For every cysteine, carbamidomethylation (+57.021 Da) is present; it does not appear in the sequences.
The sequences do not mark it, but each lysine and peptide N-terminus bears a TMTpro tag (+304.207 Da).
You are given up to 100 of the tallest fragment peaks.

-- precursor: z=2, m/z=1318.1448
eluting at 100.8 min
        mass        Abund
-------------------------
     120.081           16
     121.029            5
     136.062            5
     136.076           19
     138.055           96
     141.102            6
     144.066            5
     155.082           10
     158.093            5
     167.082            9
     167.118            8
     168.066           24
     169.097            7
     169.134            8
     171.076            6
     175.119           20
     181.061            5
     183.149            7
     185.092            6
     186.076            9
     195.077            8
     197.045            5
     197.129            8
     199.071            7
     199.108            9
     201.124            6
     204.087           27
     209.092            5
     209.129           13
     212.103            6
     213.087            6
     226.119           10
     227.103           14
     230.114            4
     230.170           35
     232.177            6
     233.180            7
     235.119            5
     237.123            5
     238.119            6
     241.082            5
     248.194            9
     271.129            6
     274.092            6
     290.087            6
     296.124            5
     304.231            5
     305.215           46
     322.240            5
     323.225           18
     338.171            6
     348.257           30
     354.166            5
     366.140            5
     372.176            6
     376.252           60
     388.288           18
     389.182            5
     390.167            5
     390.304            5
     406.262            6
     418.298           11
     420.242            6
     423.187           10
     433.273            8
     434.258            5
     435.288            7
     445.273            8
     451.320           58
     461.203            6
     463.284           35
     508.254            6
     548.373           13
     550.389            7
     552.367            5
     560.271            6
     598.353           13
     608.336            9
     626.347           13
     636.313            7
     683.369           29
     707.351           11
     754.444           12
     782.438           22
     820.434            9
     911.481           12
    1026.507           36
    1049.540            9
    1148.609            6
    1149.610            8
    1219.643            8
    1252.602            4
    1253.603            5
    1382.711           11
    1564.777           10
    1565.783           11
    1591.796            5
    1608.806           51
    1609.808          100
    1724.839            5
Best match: ASYGVEDPEYAVTQLAQTTMR at M+1 (0.90)
Molecular formula: C108[13C]7H181N27[15N]2O39S | Calculated monoisotopic mass: 2633.2968 Da | Intensity explained: 47% | Bonds covered: 16 of 20 | Taxon: Mus musculus | Neutral mass: 2634.275 Da (M+1 peak) | Order not shown by the fragments: P8-E9, T13-Q14, T18-M20
Matched peaks: y1 = 175.119 | y4 = 508.254 | y5 = 636.313 | y6 = 707.351 | y7 = 820.434 | y9 = 1049.540 | y10 = 1148.609 | y11 = 1219.643 | y12 = 1382.711 | y14 = 1608.806 | b1 = 376.252 | b2 = 463.284 | b3 = 626.347 | b4 = 683.369 | b5 = 782.438 | b6 = 911.481 | b7 = 1026.507 | b9 = 1252.602 | y1-NH3 = 158.093 | b2-H2O = 445.273 | b3-H2O = 608.336 | a1 = 348.257 | a2 = 435.288 | a3 = 598.353 | a5 = 754.444 | int PEY = 390.167 | int PEYA = 461.203 | int PEYAV = 560.271 | immonium Y = 136.076 | whole tag = 305.215 | y10+i = 1149.610 | b9+i = 1253.603 | y14+i = 1609.808

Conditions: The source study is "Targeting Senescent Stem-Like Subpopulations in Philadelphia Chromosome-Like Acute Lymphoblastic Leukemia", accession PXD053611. The material is from Mus musculus. Sample conditions: run type: fraction series; material: leukemia cells from xenograft; health: CRLF2-rearranged Ph-like B-cell acute lymphoblastic leukemia; treatment: ruxolitinib in vivo; extract: TiO2 phosphopeptide enrichment; mixed channels: ruxolitinib 0, 3, 7, 28, 56 days in two xenograft models; fraction: 20. Digestion protease: trypsin. Spectra from Q Exactive HF, fragmentation method HCD.